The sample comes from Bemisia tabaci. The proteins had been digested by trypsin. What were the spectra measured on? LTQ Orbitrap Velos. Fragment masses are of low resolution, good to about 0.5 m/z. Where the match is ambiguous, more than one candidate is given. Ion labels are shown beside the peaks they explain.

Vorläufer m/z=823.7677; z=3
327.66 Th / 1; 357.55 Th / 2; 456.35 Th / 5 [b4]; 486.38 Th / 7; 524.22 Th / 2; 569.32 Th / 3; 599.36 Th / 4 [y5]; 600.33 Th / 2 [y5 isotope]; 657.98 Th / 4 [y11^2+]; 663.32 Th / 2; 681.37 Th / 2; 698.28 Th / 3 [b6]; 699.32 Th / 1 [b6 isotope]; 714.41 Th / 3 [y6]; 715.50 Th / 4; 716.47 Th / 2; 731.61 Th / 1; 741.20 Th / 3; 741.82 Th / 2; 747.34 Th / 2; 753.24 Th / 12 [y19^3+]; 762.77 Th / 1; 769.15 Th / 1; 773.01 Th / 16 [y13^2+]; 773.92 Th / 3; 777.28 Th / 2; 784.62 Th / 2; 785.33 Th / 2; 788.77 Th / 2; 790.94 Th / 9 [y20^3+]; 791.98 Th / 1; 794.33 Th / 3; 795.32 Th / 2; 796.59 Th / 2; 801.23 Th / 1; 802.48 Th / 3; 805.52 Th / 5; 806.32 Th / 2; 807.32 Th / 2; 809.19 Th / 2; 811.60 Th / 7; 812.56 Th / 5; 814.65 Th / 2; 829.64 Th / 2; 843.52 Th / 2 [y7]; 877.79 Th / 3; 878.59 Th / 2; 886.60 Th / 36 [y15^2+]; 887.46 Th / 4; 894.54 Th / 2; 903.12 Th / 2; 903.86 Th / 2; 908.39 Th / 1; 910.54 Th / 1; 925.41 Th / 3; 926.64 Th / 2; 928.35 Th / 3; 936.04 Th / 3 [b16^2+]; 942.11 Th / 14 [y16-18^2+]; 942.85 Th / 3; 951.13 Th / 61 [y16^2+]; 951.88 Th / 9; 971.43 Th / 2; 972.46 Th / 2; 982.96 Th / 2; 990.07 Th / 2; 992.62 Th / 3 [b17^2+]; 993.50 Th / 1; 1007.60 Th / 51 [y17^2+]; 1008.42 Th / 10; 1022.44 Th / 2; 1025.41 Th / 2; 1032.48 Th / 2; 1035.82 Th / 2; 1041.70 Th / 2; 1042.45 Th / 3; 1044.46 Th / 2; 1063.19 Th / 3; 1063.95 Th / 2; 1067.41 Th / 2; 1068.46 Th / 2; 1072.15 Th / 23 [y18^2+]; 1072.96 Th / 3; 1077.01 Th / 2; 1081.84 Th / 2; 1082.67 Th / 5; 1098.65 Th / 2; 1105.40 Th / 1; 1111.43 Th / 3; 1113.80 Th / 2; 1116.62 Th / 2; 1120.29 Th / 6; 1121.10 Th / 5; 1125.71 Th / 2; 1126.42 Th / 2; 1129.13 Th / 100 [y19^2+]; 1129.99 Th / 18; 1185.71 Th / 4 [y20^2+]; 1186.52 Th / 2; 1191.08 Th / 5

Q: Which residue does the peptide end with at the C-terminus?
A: Arginine, R.

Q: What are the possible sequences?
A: VLNELENIDDDLDKEDIVIVR (90%)

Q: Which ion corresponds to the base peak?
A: The signal at m/z 1129.13 is annotated y19^2+: the last 19 residues (NELENIDDDLDKEDIVIVR), charge 2+.

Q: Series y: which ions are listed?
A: y5, y6, y7, y11, y13, y15, y16, y17, y18, y19 and y20.

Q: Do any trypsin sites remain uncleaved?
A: 1, C-terminal to K14.

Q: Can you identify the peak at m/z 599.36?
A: You are looking at y5 at m/z 599.36, which corresponds to the last 5 residues (IVIVR), charge 1+.